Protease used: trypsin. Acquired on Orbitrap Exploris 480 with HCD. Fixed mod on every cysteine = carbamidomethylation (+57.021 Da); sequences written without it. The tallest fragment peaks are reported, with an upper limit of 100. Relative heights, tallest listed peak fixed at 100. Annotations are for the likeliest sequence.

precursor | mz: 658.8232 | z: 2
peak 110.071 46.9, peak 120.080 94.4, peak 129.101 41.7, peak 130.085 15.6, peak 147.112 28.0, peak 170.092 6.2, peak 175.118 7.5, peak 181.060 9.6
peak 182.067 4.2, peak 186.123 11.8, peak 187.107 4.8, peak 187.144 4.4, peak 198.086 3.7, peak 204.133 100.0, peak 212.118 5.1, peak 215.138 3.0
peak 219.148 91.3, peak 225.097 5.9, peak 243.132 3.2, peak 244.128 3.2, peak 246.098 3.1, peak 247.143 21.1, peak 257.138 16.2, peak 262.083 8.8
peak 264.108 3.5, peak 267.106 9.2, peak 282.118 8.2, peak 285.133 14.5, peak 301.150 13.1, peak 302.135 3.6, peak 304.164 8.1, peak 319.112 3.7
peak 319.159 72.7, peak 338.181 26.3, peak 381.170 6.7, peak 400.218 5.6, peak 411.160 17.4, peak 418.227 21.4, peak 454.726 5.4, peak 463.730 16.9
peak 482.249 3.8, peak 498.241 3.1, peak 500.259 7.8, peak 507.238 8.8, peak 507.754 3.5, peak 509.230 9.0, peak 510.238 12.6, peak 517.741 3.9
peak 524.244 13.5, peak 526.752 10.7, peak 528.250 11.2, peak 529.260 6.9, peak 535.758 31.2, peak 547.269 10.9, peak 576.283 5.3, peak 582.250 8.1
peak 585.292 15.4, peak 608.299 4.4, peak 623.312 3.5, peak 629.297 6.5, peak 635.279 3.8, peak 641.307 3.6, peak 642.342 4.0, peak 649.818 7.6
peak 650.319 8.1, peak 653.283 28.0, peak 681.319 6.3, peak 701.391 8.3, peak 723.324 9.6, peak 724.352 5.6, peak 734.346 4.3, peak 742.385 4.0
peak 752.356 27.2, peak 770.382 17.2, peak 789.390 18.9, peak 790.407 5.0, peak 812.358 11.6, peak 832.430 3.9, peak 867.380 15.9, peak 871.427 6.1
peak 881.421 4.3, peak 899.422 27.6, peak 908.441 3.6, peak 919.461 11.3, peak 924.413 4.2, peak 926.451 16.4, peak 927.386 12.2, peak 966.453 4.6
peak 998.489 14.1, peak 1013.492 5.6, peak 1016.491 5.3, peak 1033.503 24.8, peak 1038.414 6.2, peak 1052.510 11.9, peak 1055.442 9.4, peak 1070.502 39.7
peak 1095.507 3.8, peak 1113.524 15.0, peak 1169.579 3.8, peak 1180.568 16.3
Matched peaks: 147.112 (y1); 204.133 (y2); 319.159 (y3); 418.227 (y4); 547.269 (y5); 789.390 (y7); 926.451 (y8); 463.730 (y8^2+); 1013.492 (y9); 507.238 (y9^2+); 1070.502 (y10); 535.758 (y10^2+); 1169.579 (y11); 585.292 (y11^2+); 247.143 (b2); 304.164 (b3); 528.250 (b5); 770.382 (b7); 899.422 (b8); 998.489 (b9); 1113.524 (b10); 129.101 (y1-18); 130.085 (y1-17); 186.123 (y2-18); 187.107 (y2-17); 301.150 (y3-18); 302.135 (y3-17); 400.218 (y4-18); 529.260 (y5-18); 642.342 (y6-18); 908.441 (y8-18); 454.726 (y8-18^2+); 498.241 (y9-18^2+); 526.752 (y10-18^2+); 576.283 (y11-18^2+); 510.238 (b5-18); 881.421 (b8-18); 1095.507 (b10-18); 219.148 (a2); 500.259 (a5); 742.385 (a7); 871.427 (a8); 649.818 (prec-18^2+); 650.319 (prec-17^2+); 215.138 (int. EL-28); 225.097 (int. SH); 243.132 (int. EL); 244.128 (int. VGS); 264.108 (int. GSH-18); 267.106 (int. HE); 282.118 (int. GSH); 411.160 (int. GSHE); 509.230 (int. HELE); 110.071 (imm(H)); 120.080 (imm(F))
Candidate sequences:
1. FVGSHELEVN[Deamidated]GK, 99%
PTMs: deamidation on N10 | Calculated monoisotopic mass: 1315.6408 Da | Error: -6.8 ppm | Matched intensity: 71% | Precursor neutral mass: 1315.632 Da | Order not fixed by the main ion series: E6-L7